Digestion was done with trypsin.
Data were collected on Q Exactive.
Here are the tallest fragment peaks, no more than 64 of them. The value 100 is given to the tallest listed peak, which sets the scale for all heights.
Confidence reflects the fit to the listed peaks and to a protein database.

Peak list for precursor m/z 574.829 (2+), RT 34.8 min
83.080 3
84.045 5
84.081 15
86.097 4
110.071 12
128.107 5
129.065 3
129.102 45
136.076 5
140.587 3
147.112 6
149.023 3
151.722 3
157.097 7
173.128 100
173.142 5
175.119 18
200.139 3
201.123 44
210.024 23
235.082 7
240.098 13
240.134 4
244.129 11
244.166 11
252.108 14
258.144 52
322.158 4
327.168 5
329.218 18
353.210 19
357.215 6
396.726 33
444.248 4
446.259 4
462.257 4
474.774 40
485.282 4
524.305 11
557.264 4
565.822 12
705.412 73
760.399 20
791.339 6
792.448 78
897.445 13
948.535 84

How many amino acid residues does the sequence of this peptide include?
11 residues in total.

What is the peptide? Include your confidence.
1. TVGVSPAHRPK	0.99

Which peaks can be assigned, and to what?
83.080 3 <n/a>
84.045 5 <n/a>
84.081 15 <immonium K-NH3>
86.097 4 <n/a>
110.071 12 <immonium H>
128.107 5 <n/a>
129.065 3 <n/a>
129.102 45 <y1-H2O>
136.076 5 <n/a>
140.587 3 <n/a>
147.112 6 <y1>
149.023 3 <n/a>
151.722 3 <n/a>
157.097 7 <internal-VG>
173.128 100 <a2>
173.142 5 <n/a>
175.119 18 <n/a>
200.139 3 <n/a>
201.123 44 <b2>
210.024 23 <n/a>
235.082 7 <n/a>
240.098 13 <n/a>
240.134 4 <b3-H2O>
244.129 11 <internal-GVS>
244.166 11 <y2>
252.108 14 <n/a>
258.144 52 <b3>
322.158 4 <n/a>
327.168 5 <n/a>
329.218 18 <a4>
353.210 19 <y6(2+)>
357.215 6 <b4>
396.726 33 <y7(2+)>
444.248 4 <b5>
446.259 4 <y8(2+)>
462.257 4 <internal-PAHR>
474.774 40 <y9(2+)>
485.282 4 <n/a>
524.305 11 <y10(2+)>
557.264 4 <n/a>
565.822 12 <parent-H2O(2+)>
705.412 73 <y6>
760.399 20 <n/a>
791.339 6 <n/a>
792.448 78 <y7>
897.445 13 <n/a>
948.535 84 <y9>